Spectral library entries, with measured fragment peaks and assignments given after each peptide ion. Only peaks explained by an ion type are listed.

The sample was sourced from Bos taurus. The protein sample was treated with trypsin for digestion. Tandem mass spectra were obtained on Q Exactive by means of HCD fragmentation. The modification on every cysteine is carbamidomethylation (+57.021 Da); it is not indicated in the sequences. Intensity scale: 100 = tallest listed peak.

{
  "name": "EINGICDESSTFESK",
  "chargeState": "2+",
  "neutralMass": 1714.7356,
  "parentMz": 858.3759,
  "peaks": [[147.113, 8, "y1"], [172.072, 12, "int(NG)"], [215.139, 44, "a2"], [225.124, 13, "b2-H2O"], [234.145, 19, "y2"], [243.134, 7, "b2"], [285.157, 12, "int(ING)"], [339.166, 20, "b3-H2O"], [345.179, 11, "y3-H2O"], [363.188, 10, "y3"], [396.187, 31, "b4-H2O"], [397.175, 14, "b4-NH3"], [414.199, 16, "b4"], [510.256, 12, "y4"], [611.300, 10, "y5"], [698.341, 10, "y6"], [785.363, 21, "y7"], [914.408, 18, "y8"], [1029.430, 34, "y9"], [1171.452, 6, "y10-H2O"], [1172.450, 7, "y10-NH3"], [1189.469, 100, "y10"], [1302.547, 10, "y11"], [1359.566, 20, "y12"], [1473.608, 10, "y13"], [1474.612, 15, "y13 iso1"]]
}
Confidence: very high, 99%

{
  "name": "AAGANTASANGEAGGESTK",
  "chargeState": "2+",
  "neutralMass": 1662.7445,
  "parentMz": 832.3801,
  "peaks": [[200.103, 24, "b3"], [216.097, 12, "int(NT)"], [243.147, 16, "a4"], [271.142, 21, "b4"], [314.147, 12, "int(AGAN)"], [468.222, 15, "b6-H2O"], [486.234, 14, "b6"], [521.264, 11, "y5"], [540.251, 16, "b7-NH3"], [578.277, 19, "y6"], [649.317, 32, "y7"], [823.874, 13, "p-NH3^2"], [835.378, 35, "y9"], [949.427, 47, "y10"], [1020.474, 49, "y11"], [1107.495, 100, "y12"], [1178.525, 49, "y13"], [1279.586, 33, "y14"], [1393.620, 16, "y15"]]
}
Confidence: very high, 99%

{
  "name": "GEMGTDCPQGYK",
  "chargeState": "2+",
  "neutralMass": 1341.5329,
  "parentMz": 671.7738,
  "peaks": [[147.113, 29, "y1"], [159.077, 43, "a2"], [187.071, 77, "b2"], [290.118, 14, "a3"], [310.177, 25, "y2"], [367.198, 29, "y3"], [569.736, 27, "y10-H2O^2"], [578.741, 18, "y10^2"], [592.311, 67, "y5"], [752.345, 45, "y6"], [867.366, 53, "y7"], [968.422, 25, "y8"], [1007.429, 25, "y9-H2O"], [1025.437, 100, "y9"], [1156.491, 29, "y10"]]
}
Confidence: very high, 99%